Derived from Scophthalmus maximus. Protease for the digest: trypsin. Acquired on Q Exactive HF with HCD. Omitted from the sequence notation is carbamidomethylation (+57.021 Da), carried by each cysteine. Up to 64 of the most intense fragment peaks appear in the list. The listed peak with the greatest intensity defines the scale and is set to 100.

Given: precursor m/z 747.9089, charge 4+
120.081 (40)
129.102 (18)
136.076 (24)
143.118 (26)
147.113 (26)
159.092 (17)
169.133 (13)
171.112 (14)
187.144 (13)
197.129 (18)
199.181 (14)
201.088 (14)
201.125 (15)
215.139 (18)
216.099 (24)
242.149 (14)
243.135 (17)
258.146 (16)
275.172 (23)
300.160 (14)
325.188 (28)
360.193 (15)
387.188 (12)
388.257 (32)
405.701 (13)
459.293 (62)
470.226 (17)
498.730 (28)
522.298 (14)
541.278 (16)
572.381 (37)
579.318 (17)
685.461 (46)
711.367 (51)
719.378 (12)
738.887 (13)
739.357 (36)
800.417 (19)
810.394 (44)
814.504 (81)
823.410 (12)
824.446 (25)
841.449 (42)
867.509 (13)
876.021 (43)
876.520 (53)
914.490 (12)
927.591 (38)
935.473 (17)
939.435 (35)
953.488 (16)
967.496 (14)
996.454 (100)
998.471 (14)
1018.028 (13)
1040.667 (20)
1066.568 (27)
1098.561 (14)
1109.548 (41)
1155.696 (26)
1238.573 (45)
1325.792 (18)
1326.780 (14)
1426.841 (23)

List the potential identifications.
AHVTLGCAEGIEPVQTGLDLLEILALQK
Probability correct: 98%

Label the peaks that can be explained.
mz,ion
129.102,y1-H2O
143.118,internal LG-CO
147.113,y1
169.133,internal PV-CO
171.112,internal LG
187.144,internal TL-CO
197.129,internal PV
201.088,internal AE
201.125,internal VT
215.139,internal TL
242.149,internal LQ
243.135,internal IE
258.146,y2-NH3
275.172,y2
325.188,internal PVQ
387.188,internal TGLD
388.257,y3
405.701,b8 2+
459.293,y4
470.226,b9 2+
498.730,b10 2+
522.298,b5
572.381,y5
579.318,b6
685.461,y6
739.357,b7
810.394,b8
814.504,y7
823.410,b16-H2O 2+
867.509,y16-NH3 2+
876.021,y16 2+
876.520,y16 2+ 13C
927.591,y8
939.435,b9
996.454,b10
1040.667,y9
1109.548,b11
1155.696,y10
1238.573,b12
1325.792,y12
1426.841,y13

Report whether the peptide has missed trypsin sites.
Missed cleavages: none.